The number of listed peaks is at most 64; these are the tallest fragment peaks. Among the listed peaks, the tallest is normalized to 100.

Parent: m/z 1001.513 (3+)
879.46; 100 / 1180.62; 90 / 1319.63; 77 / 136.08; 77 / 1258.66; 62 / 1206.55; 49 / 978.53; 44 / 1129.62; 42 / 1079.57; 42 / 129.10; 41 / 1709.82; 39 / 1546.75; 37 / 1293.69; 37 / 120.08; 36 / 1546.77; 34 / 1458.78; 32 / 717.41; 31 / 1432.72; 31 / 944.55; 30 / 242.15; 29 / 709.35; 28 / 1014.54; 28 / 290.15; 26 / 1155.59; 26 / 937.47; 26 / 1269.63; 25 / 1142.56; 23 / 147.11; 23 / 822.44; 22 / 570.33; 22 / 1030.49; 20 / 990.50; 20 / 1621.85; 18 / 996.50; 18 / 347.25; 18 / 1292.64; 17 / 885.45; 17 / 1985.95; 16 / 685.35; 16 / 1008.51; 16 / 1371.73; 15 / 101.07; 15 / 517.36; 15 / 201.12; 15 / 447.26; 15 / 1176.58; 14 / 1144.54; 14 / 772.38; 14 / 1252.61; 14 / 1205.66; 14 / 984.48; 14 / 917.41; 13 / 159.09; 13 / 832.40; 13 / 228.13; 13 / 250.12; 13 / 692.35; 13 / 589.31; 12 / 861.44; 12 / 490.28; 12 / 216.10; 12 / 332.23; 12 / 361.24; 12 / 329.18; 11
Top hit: VW(kyn)LSFTHDTDILNYLTTVGLFDDGKK 85%
Monoisotopic mass: 3001.5073 Da | Matched intensity: 48% | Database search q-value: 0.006 | Order not shown by the fragments: V1-W2, L3-D10, F21-D22, G24-K25
Interpreted peaks:
* 120.08 = Imm-F
* 136.08 = Imm-Y
* 147.11 = y1+
* 159.09 = Imm-W
* 201.12 = int LS
* 228.13 = int LN
* 290.15 = b2+
* 332.23 = y3+
* 447.26 = y4+
* 709.35 = y6+
* 822.44 = y7+
* 879.46 = y8+
* 978.53 = y9+
* 1079.57 = y10+
* 1180.62 = y11+
* 1206.55 = b10+
* 1269.63 = b22-H2O++
* 1319.63 = b11+
* 1432.72 = b12+
* 1546.75 = b13+
* 1709.82 = b14+

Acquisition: Cleavage enzyme: trypsin.